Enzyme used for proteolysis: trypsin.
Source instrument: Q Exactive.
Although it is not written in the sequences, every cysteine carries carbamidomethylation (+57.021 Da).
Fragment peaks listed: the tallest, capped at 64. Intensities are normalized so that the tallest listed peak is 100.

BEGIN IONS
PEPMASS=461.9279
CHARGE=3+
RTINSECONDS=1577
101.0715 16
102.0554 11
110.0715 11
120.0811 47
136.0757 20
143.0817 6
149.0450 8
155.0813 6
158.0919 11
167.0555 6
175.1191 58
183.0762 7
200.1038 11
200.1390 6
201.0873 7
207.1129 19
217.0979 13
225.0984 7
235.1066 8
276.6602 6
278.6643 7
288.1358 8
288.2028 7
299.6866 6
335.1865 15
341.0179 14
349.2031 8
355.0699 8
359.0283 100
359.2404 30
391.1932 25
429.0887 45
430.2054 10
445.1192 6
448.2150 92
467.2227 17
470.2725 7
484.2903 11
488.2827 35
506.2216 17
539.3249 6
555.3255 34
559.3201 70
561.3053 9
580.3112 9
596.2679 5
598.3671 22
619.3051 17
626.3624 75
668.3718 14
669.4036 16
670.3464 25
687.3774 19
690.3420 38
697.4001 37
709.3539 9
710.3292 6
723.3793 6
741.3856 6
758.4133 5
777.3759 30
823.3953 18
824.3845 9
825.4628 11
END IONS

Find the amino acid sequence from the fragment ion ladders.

Precursor record: m/z 461.9279 | charge 3+ | neutral mass 1382.762 Da.

In the y series, reading runs from the C-terminus and begins at water plus a proton (19.018):
y1 175.1191: +156.1013 = R
y2 288.2028: +113.0837 = L/I
y3 359.2404: +71.0376 = A
y4 488.2827: +129.0423 = E
y5 559.3201: +71.0374 = A
y6 687.3774: +128.0573 = Q
y7 758.4133: +71.0359 = A
Mass difference, last y ion to MH+: 625.36 = an unassigned stretch

Beginning at a proton (1.007), read the b ions from the N-terminus:
b? 484.2903: +483.2830 = an unassigned stretch
b? 555.3255: +71.0352 = A
b? 626.3624: +71.0369 = A
b? 697.4001: +71.0377 = A
b? 825.4628: +128.0627 = Q

From these steps alone: [483.2830 Da]AAAQAEALR. L = Leu or Ile.

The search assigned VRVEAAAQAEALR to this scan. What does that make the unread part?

Gap 483.2830 -> VRVE (483.281)
Its calculated mass is 1382.763 Da, and the precursor gives 1382.762.

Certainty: confident
Fragment annotation: 626.36 b6, 559.32 y5, 175.12 y1, 120.08 b2-NH3(2+), 697.40 b7, 488.28 y4, 555.33 b5, 359.24 y3, 670.35 y6-NH3, 598.37 a6, 687.38 y6, 669.40 a7, 101.07 Imm-Q, 335.19 y6-H2O(2+), 102.06 Imm-E, 158.09 y1-NH3, 200.10 internal AQ, 825.46 b8, 484.29 b4, 349.20 b7(2+), 201.09 internal EA, 470.27 y4-H2O, 183.08 internal EA-H2O, 288.20 y2, 741.39 y7-NH3, 143.08 internal AA, 758.41 y7
Probable co-eluting peptide: LSHELENIGTDR (3+), giving 391.19 y3, 448.22 y4, 467.22 b4, 580.31 b5, 709.35 b6, 823.40 b7